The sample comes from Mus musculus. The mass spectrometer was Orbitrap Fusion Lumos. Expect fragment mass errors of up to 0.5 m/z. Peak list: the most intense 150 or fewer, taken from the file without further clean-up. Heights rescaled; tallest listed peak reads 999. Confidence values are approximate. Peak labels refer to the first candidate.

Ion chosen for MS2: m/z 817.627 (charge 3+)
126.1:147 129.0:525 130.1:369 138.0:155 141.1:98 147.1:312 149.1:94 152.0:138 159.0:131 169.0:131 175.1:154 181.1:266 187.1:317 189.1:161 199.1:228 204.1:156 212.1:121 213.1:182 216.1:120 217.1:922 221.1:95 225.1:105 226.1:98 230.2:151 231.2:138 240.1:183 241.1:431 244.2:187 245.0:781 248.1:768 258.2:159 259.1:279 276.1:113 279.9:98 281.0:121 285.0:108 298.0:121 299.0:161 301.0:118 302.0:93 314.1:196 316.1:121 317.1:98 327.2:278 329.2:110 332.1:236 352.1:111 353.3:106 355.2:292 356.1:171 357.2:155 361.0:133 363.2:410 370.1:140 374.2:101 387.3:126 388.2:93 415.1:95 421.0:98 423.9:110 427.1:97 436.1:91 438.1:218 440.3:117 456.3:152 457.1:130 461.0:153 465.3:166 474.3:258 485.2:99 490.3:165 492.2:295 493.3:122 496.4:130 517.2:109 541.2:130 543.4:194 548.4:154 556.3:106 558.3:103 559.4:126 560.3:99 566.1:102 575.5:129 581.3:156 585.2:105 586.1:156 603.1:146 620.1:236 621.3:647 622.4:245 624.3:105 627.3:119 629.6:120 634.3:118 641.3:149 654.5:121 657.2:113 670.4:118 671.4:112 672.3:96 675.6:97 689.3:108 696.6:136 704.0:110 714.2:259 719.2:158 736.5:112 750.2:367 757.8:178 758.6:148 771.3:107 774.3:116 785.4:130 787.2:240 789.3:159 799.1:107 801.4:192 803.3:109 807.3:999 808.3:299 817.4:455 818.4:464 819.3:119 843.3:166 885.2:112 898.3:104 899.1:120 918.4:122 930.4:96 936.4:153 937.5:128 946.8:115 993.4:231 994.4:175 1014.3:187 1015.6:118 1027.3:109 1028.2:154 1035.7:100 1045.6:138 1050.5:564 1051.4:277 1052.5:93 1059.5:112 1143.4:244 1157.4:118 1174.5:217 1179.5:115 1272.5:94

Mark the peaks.
- 129.0: y1-H2O
- 147.1: y1
- 217.1: a2
- 230.2: y2-H2O
- 245.0: b2
- 248.1: y2
- 314.1: b3-H2O
- 332.1: b3
- 363.2: y3
- 492.2: y4
- 493.3: y4+i
- 621.3: y5
- 622.4: y5+i
- 719.2: y13^2
- 750.2: y6
- 789.3: y7-H2O
- 807.3: y7
- 808.3: y7+i
- 885.2: b7
- 918.4: y8-H2O
- 936.4: y8
- 993.4: y9
- 994.4: y9+i
- 1014.3: b8
- 1050.5: y10
- 1051.4: y10+i
- 1143.4: b9
- 1174.5: b10-H3PO4
- 1179.5: y11

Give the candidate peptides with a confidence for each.
DESEDT(ph)KEEEEGGEGEEEDTK - 85% or DES(ph)EDTKEEEEGGEGEEEDTK - 15%

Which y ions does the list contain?
y1, y2, y3, y4, y5, y6, y7, y8, y9, y10, y11 and y13.

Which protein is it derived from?
Neurofilament light polypeptide (Nefl, P08551), residues 501 to 521.

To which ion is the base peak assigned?
The peak at m/z 807.3 is the ion y7, which here means the last 7 residues (GEEEDTK), charge 1+.

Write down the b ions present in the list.
b2, b3, b7, b8 and b9.